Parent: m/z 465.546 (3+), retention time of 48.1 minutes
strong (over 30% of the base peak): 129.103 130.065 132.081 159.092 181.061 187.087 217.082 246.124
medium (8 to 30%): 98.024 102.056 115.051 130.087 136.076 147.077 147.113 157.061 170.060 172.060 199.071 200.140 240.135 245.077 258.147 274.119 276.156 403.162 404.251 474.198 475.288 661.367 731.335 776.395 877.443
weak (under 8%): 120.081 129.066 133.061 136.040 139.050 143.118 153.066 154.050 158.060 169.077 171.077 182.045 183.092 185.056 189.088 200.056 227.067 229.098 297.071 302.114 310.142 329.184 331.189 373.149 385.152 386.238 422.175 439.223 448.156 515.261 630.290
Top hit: DESWTDWAKEK
Assignment confidence: 0.99
Elemental formula: C62H87N15O22 | Monoisotopic mass: 1393.6150 Da | Explained intensity: 50% | Backbone bonds with an ion: 8 of 10 | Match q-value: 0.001 | Stretches of unproven order: D1-E2, S3-W4
Assignments:
147.113 y_1
276.156 y_2
404.251 y_3
475.288 y_4
661.367 y_5
331.189 y_5++
776.395 y_6
877.443 y_7
439.223 y_7++
245.077 b_2
129.103 y_1-H2O
130.087 y_1-NH3
258.147 y_2-H2O
386.238 y_3-H2O
227.067 b_2-H2O
217.082 a_2
329.184 internal AKE
373.149 internal DWA
385.152 internal ESW-H2O
403.162 internal ESW
474.198 internal TDWA
515.261 internal WAKE
102.056 E immonium
159.092 W immonium

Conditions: Sample from Arabidopsis thaliana. Sample conditions: strain: Col-0; genotype: wild type; extract: heat-stable protein fraction. The digestion used trypsin. The instrument was Q Exactive HF, and the fragmentation method was HCD.